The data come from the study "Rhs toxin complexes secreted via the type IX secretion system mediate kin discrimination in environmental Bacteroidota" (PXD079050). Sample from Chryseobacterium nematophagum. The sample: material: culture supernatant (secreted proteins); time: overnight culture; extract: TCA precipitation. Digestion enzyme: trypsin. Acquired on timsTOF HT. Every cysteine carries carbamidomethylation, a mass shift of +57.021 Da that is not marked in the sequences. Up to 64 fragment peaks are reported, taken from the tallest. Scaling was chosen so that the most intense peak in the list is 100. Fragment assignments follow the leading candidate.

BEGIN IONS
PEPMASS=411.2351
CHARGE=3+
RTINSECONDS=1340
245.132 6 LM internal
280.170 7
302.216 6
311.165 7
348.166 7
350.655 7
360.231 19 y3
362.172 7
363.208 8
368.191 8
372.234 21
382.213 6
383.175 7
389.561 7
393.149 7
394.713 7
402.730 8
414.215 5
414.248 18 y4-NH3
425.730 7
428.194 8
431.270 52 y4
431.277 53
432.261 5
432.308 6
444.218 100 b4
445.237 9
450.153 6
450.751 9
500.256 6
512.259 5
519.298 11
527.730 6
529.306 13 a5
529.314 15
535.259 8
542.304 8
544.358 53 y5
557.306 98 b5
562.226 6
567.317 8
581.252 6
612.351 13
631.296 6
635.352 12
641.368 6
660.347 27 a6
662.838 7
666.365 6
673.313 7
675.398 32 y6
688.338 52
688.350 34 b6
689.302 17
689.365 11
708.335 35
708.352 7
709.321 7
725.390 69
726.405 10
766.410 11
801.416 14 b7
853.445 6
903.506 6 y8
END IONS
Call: RATDLMLAGKR
Reliability: 99%
Formula: C51H94N18O15S | Monoisotopic mass: 1230.6867 Da | Explained intensity: 44% | Bond coverage: 6 of 10 | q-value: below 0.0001 | Source protein: Adenosylhomocysteinase (ahcY, A0A3M7TG64) | Location: 210-220 | Organism: Chryseobacterium nematophagum